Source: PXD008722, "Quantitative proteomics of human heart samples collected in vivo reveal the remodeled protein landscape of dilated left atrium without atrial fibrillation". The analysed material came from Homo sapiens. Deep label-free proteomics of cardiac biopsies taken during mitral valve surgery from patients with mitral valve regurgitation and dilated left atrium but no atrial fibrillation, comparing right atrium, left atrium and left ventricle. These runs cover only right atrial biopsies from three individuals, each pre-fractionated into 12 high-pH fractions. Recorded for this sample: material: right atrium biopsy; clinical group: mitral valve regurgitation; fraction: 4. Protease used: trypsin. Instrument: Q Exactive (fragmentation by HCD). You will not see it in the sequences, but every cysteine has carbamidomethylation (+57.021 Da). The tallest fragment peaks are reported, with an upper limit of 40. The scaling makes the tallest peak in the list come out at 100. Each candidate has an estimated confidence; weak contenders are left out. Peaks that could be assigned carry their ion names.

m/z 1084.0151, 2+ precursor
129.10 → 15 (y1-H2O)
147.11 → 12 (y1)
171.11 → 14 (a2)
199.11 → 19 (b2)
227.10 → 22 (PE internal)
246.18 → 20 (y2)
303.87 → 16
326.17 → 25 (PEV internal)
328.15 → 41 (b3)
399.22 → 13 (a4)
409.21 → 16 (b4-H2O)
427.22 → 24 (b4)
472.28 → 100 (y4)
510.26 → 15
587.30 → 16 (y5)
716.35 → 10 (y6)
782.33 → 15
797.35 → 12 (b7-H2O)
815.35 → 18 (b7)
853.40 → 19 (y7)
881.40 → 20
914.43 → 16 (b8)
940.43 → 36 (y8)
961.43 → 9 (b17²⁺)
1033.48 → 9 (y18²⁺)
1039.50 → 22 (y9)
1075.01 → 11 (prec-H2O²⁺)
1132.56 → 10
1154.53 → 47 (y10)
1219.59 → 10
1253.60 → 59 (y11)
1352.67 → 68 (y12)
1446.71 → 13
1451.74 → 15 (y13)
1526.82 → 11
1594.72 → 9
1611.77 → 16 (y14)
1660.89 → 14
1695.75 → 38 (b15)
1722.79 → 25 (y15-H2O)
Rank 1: TPEVT[Formyl]CVVVDVSHEDPEVK
Match probability: 90%
PTMs: formylation on T5
Elemental formula: C92H147N23O35S
Cleavages seen: 17 of 18
Precursor neutral mass: 2166.016 Da